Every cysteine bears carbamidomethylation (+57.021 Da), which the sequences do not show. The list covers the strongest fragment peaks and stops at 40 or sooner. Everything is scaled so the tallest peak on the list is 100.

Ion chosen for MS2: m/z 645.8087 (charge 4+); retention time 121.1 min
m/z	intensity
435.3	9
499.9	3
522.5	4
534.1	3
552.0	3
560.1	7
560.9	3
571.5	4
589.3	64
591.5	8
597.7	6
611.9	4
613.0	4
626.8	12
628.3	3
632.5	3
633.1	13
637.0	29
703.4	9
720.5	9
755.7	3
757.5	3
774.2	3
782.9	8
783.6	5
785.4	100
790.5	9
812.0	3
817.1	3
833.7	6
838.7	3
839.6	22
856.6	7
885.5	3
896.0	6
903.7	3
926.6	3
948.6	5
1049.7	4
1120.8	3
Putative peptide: NN[Deamidated]GGGHLNHSLFWELLSPNSEEK, uncertain / N[Deamidated]NGGGHLNHSLFWELLSPNSEEK, outside chance / NNGGGHLN[Deamidated]HSLFWELLSPNSEEK, outside chance
These differ only in where the modification sits.
Neutral mass: 2579.206 Da
Fragment annotation, assuming the first: 589.3 (y5-NH3); 839.6 (b15^2); 633.1 (b7-H2O); 626.8 (b17^3); 790.5 (y7); 703.4 (y6); 782.9 (b14^2); 896.0 (b16^2); 552.0 (b11^2)

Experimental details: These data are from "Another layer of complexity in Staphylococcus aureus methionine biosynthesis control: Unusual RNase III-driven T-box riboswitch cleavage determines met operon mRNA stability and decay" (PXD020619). The biological material was derived from Staphylococcus aureus subsp. aureus str. Newman. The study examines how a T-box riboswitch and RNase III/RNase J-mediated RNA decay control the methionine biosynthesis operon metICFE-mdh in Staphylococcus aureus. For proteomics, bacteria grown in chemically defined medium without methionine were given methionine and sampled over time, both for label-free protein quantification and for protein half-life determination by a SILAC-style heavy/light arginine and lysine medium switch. Enzymatic digestion was performed using trypsin. Note that fragmentation was by CID. Fragment m/z values are accurate only to about 0.5.